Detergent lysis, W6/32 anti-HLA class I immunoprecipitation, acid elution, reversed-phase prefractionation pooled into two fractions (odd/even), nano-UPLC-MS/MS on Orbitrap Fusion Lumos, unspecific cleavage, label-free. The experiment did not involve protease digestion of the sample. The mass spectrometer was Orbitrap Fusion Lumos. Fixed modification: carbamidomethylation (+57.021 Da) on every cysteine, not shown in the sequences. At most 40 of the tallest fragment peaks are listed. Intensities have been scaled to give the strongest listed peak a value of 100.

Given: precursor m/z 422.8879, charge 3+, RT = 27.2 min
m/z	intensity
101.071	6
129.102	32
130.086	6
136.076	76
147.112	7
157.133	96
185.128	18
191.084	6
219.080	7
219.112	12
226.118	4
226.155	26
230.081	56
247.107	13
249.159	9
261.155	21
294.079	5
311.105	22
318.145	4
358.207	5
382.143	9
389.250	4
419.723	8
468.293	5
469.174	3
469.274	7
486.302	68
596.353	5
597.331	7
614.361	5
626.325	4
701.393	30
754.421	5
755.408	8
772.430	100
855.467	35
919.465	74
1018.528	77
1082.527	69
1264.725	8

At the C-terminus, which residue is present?
Lysine (K)

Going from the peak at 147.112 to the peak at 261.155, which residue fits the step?
The observed gap, 114.043, agrees with the residue mass of asparagine (N), 114.043.

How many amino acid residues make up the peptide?
It has 11 residues.

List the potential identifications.
ALYM[Oxidation]ASQPKNK (0.99)

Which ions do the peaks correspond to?
imm. Q 101.071; y1-H2O 129.102; y1-NH3 130.086; imm. Y 136.076; y1 147.112; a2 157.133; b2 185.128; int M[Oxidation]A-CO 191.084; int M[Oxidation]A 219.080; int QP 226.118; int PK 226.155; y2 261.155; int YM[Oxidation] 311.105; int YM[Oxidation]A 382.143; y3 389.250; y4-H2O 468.293; int YM[Oxidation]AS 469.174; y4-NH3 469.274; y4 486.302; y5-NH3 597.331; y5 614.361; y6 701.393; y7-H2O 754.421; y7-NH3 755.408; y7 772.430; y8-CH4SO 855.467; y8 919.465; y9-CH4SO 1018.528; y9 1082.527

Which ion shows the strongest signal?
Assignment for m/z 772.430: y7, i.e. the last 7 residues (ASQPKNK), charge 1+.

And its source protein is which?
Cytochrome c oxidase subunit 7A2-like, mitochondrial (COX7A2L, O14548), residues 104 to 114.